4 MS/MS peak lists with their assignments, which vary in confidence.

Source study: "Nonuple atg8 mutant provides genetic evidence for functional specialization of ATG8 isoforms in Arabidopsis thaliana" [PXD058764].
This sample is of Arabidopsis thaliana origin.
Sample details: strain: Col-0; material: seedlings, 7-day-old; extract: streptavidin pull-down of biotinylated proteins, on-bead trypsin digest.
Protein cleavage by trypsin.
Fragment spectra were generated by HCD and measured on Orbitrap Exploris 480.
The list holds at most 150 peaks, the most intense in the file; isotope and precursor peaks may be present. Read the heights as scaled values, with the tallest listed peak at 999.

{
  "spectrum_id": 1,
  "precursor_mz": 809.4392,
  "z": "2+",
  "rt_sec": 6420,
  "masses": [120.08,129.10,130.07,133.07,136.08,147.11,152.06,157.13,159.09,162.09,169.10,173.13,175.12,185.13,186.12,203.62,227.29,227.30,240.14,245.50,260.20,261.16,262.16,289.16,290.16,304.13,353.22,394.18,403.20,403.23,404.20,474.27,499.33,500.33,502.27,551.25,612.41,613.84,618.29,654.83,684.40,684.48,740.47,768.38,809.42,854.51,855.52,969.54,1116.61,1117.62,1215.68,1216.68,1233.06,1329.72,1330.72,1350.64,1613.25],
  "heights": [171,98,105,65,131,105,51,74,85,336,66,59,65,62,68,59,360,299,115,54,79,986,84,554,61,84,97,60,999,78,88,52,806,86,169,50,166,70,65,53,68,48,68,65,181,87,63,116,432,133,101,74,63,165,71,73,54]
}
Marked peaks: 147.11 = y1, 260.20 = y2, 499.33 = y5, 612.41 = y6, 740.47 = y7, 854.51 = y8, 969.54 = y9, 1116.61 = y10, 1215.68 = y11, 1329.72 = y12, 289.16 = b2, 403.20 = b3, 502.27 = b4, 129.10 = y1-H2O, 261.16 = a2, 474.27 = a4, 157.13 = internal AL-CO, 169.10 = internal PA, 185.13 = internal AL, 240.14 = internal PAA, 353.22 = internal LPAA, 120.08 = imm(F), 136.08 = imm(Y), 262.16 = a2 isotope, 290.16 = b2 isotope, 404.20 = b3 isotope, 500.33 = y5 isotope, 855.52 = y8 isotope, 1117.62 = y10 isotope, 1216.68 = y11 isotope, 1330.72 = y12 isotope
Proposed peptides:
  [Delta:H(2)C(2)]-VYNVFDNQLPAALK | 0.85
Share of listed intensity explained: 71%; Bond coverage: 10 of 13

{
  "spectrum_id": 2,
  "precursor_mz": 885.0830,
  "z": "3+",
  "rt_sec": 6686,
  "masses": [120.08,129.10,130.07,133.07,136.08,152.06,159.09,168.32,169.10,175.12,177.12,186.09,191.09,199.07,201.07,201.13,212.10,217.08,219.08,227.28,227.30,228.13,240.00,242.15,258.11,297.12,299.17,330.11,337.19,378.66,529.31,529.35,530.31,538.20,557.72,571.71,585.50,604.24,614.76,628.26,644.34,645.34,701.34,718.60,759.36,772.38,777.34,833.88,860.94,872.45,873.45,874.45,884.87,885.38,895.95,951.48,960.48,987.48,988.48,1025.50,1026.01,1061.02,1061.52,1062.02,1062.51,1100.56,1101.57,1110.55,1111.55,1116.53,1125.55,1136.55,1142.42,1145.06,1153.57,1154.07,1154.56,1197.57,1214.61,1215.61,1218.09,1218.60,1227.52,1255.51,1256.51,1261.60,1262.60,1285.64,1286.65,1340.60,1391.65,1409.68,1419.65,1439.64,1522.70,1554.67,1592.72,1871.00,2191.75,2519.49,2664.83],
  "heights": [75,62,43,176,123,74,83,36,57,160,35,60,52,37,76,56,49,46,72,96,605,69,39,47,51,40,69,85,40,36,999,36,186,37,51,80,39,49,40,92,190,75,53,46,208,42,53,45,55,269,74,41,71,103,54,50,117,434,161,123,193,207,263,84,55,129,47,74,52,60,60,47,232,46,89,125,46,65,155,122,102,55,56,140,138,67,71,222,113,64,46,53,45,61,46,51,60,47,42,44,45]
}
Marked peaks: 175.12 = y1, 529.31 = y5, 644.34 = y6, 759.36 = y7, 872.45 = y8, 987.48 = y9, 1100.56 = y10, 1214.61 = y11, 1285.64 = y12, 895.95 = y17^2, 1025.50 = y19^2, 1061.02 = y20^2, 1153.57 = y22^2, 1218.09 = y23^2, 1261.60 = y24^2, 219.08 = b2, 604.24 = b6, 1142.42 = b11, 1255.51 = b12, 1439.64 = b14, 1197.57 = y11-NH3, 951.48 = y18-NH3^2, 1116.53 = y21-NH3^2, 201.07 = b2-H2O, 330.11 = b3-H2O, 191.09 = a2, 1227.52 = a12, 186.09 = internal GQ, 199.07 = internal SE-H2O, 217.08 = internal SE, 228.13 = internal NL, 299.17 = internal IAN, 530.31 = y5 isotope, 645.34 = y6 isotope, 873.45 = y8 isotope, 874.45 = y8 2nd isotope, 988.48 = y9 isotope, 1026.01 = y19^2 isotope, 1061.52 = y20^2 isotope, 1062.02 = y20^2 2nd isotope, 1101.57 = y10 isotope, 1154.07 = y22^2 isotope, 1215.61 = y11 isotope, 1218.60 = y23^2 isotope, 1256.51 = b12 isotope, 1286.65 = y12 isotope
Proposed peptides:
  MSEGQAMQAGELIANLDLDDPSAVR with a sodium ion in place of a proton (+21.982 Da) (unlocalised) | 0.90

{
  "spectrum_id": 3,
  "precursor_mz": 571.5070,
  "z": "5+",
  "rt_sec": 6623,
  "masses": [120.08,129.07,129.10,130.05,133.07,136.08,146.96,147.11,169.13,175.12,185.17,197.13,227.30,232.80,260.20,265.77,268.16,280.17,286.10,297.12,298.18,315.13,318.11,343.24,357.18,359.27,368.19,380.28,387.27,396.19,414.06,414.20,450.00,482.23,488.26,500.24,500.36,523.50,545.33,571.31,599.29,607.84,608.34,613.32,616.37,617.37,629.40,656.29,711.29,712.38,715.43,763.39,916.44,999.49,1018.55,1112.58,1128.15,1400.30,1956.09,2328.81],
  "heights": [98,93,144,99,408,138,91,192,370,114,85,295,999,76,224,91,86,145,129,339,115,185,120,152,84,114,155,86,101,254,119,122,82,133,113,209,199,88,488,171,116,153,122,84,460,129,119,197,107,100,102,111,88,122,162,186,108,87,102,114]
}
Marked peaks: 147.11 = y1, 260.20 = y2, 359.27 = y3, 545.33 = y5, 616.37 = y6, 715.43 = y7, 1018.55 = y10, 607.84 = y12^2, 315.13 = b3, 414.20 = b4, 763.39 = b14^2, 129.10 = y1-H2O, 297.12 = b3-H2O, 396.19 = b4-H2O, 571.31 = parent^5, 280.17 = internal PVT-H2O, 298.18 = internal PVT, 357.18 = internal VAGE, 500.24 = internal PVTSD, 136.08 = imm(Y), 608.34 = y12^2 isotope, 617.37 = y6 isotope
Proposed peptides:
  EGQVIGYLHQLGTELPVTSDVAGEVLK via the M+1 peak | 0.90
Formula: C127H206N32O42; Share of listed intensity explained: 41%; Bond coverage: 11 of 26

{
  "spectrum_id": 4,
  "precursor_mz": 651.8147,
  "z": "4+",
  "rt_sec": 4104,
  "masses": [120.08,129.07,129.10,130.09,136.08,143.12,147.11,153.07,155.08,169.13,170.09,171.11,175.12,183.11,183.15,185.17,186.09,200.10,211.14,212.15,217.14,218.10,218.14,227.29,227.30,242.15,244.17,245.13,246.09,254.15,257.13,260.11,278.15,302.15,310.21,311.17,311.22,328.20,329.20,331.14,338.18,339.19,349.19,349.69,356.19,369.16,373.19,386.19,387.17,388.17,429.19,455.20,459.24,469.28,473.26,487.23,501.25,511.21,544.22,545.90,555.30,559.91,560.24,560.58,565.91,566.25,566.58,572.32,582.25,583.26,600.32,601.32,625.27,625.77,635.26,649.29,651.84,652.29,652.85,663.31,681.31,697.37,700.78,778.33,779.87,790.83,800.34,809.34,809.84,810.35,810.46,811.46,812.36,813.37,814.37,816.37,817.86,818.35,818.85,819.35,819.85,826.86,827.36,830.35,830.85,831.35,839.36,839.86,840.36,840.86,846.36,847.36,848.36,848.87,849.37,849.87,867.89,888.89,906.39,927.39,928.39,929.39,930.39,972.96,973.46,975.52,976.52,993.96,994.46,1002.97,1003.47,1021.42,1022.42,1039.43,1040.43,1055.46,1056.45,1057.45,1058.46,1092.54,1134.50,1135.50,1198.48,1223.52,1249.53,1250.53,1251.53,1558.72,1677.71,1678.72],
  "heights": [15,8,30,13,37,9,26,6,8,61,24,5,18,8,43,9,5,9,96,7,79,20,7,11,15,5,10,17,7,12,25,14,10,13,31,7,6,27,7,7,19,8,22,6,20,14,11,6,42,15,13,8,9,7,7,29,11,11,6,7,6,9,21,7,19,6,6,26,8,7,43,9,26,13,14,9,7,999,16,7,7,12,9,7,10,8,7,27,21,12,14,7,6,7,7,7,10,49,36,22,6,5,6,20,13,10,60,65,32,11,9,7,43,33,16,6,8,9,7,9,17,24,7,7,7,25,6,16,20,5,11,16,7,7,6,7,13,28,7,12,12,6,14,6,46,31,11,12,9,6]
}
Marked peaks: 147.11 = y1, 848.36 = y14^2, 565.91 = y14^3, 1002.97 = y17^2, 245.13 = b2, 302.15 = b3, 501.25 = b6, 600.32 = b7, 697.37 = b8, 810.46 = b9, 129.10 = y1-H2O, 130.09 = y1-NH3, 429.19 = y3-H2O, 544.22 = y4-H2O, 1223.52 = y10-H2O, 790.83 = y13-H2O^2, 1677.71 = y14-H2O, 816.37 = y14-CH4SO^2, 839.36 = y14-H2O^2, 888.89 = y15-H2O^2, 993.96 = y17-H2O^2, 217.14 = a2, 473.26 = a6, 572.32 = a7, 200.10 = internal GAA, 254.15 = internal GVP, 257.13 = internal GAAG, 260.11 = internal MGA, 310.21 = internal VPL, 331.14 = internal MGAA, 455.20 = internal PGYH, 649.29 = internal PGYHGH, 136.08 = imm(Y), 218.14 = a2 isotope, 311.22 = internal VPL isotope, 566.25 = y14^3 isotope, 566.58 = y14^3 2nd isotope, 601.32 = b7 isotope, 811.46 = b9 isotope, 839.86 = y14-H2O^2 isotope, 840.36 = y14-H2O^2 2nd isotope, 840.86 = y14-H2O^2 3rd isotope, 848.87 = y14^2 isotope, 849.37 = y14^2 2nd isotope, 849.87 = y14^2 3rd isotope, 994.46 = y17-H2O^2 isotope, 1003.47 = y17^2 isotope, 1678.72 = y14-H2O isotope
Proposed peptides:
  IMGAAGVPLVPGYHGHEQDIDH[Oxidation]M[Oxidation]K | 0.05
  IMGAAGVPLVP[Oxidation]GYH[Oxidation]GHEQDIDHMK | 0.05
  IMGAAGVPLVP[Oxidation]GYHGH[Oxidation]EQDIDHMK | 0.05
  IMGAAGVPLVP[Oxidation]GYHGHEQDIDH[Oxidation]MK | 0.05